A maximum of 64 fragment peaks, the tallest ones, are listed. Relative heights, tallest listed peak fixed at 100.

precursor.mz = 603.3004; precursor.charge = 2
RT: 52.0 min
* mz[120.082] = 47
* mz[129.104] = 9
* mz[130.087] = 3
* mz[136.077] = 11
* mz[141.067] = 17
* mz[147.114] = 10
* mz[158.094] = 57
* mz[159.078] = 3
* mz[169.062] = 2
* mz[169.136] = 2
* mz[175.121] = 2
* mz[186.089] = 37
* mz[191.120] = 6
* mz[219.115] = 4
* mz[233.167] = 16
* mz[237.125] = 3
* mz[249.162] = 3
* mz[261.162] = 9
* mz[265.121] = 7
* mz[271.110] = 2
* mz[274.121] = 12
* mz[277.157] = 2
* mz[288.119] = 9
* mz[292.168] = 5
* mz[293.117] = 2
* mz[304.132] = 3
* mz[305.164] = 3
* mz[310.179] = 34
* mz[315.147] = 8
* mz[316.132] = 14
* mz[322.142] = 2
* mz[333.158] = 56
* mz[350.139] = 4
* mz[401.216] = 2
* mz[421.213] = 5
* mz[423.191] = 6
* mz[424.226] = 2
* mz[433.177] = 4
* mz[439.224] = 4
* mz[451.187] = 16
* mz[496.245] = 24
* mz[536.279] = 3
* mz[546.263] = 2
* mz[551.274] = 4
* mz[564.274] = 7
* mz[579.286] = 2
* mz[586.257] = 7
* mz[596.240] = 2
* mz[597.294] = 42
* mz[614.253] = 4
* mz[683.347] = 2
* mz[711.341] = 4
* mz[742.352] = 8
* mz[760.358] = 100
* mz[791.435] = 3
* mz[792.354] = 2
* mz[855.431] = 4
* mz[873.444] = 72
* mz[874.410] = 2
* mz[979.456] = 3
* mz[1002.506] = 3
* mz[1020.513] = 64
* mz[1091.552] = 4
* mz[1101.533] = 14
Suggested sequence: NAFIYTGEYK (99%)
PTMs: none
Molecular formula: C57H80N12O17
Error: +8.1 ppm
Identified fragments:
m/z 147.114: y1
m/z 310.179: y2
m/z 439.224: y3
m/z 496.245: y4
m/z 597.294: y5
m/z 760.358: y6
m/z 873.444: y7
m/z 1020.513: y8
m/z 1091.552: y9
m/z 186.089: b2
m/z 333.158: b3
m/z 129.104: y1-H2O
m/z 130.087: y1-NH3
m/z 292.168: y2-H2O
m/z 421.213: y3-H2O
m/z 579.286: y5-H2O
m/z 742.352: y6-H2O
m/z 855.431: y7-H2O
m/z 1002.506: y8-H2O
m/z 169.062: b2-NH3
m/z 315.147: b3-H2O
m/z 316.132: b3-NH3
m/z 158.094: a2
m/z 305.164: a3
m/z 141.067: internal TG-H2O
m/z 159.078: internal TG
m/z 191.120: internal AF-CO
m/z 219.115: internal AF
m/z 233.167: internal FI-CO
m/z 237.125: internal YT-CO
m/z 249.162: internal IY-CO
m/z 261.162: internal FI
m/z 265.121: internal YT
m/z 277.157: internal IY
m/z 293.117: internal EY
m/z 304.132: internal YTG-H2O
m/z 322.142: internal YTG
m/z 350.139: internal GEY
m/z 424.226: internal FIY
m/z 451.187: internal YTGE
m/z 120.082: F immonium
m/z 136.077: Y immonium

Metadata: The peptides result from digestion with trypsin. Acquisition details: instrument Orbitrap Fusion Lumos, fragmentation HCD.